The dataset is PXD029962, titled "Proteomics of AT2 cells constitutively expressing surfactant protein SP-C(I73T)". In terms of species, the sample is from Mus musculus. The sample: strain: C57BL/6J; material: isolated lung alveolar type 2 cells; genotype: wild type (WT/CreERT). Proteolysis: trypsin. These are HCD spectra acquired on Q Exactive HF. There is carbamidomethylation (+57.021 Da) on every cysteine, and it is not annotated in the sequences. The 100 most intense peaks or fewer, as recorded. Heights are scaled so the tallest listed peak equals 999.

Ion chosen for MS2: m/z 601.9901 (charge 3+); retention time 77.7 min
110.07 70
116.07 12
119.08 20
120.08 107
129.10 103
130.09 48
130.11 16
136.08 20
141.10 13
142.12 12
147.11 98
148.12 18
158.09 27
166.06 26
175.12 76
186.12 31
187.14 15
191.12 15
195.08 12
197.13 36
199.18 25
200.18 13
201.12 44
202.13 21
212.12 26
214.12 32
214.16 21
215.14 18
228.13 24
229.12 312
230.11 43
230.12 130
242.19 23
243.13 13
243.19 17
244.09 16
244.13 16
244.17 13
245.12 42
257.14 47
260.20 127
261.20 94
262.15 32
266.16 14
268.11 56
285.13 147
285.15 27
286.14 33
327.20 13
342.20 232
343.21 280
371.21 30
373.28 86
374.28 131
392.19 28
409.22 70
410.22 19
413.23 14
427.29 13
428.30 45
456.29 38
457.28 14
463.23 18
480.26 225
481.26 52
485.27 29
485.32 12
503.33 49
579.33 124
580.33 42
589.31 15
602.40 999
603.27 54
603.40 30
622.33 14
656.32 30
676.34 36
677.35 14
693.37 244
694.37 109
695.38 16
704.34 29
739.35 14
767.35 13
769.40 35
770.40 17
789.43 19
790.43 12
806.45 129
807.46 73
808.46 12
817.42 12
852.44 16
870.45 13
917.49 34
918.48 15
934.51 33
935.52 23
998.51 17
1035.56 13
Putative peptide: FHKDGALTQLNVAFSR 0.99
Molecular formula: C81H126N24O23 | Backbone bonds with an ion: 12 of 15 | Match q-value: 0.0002 | Source protein: NADPH--cytochrome P450 reductase (Por, P37040) | Protein's organism: Mus musculus | Neutral mass: 1802.948 Da | Order not shown by the fragments: F1-H2, D4-A6
Annotated peaks:
693.37	y6
480.26	y4
285.13	b2
806.45	y7
579.33	y5
694.37	y6 isotope
120.08	immonium F
175.12	y1
807.46	y7 isotope
409.22	y3
110.07	immonium H
481.26	y4 isotope
257.14	a2
580.33	y5 isotope
245.12	y2-NH3
676.34	y6-NH3
769.40	b7
917.49	y8-NH3
934.51	y8
286.14	b2 isotope
262.15	y2
656.32	b6
392.19	y3-NH3
158.09	y1-NH3
285.15	int(NVA)
935.52	y8 isotope
410.22	y3 isotope
789.43	y7-NH3
463.23	y4-NH3
998.51	b9
770.40	b7 isotope
244.09	int(DGA)
852.44	b8-H2O
695.38	y6 2nd isotope
918.48	y8-NH3 isotope
413.23	b3
677.35	y6-NH3 isotope
1035.56	y9
327.20	int(LNV)
870.45	b8
808.46	y7 2nd isotope
790.43	y7-NH3 isotope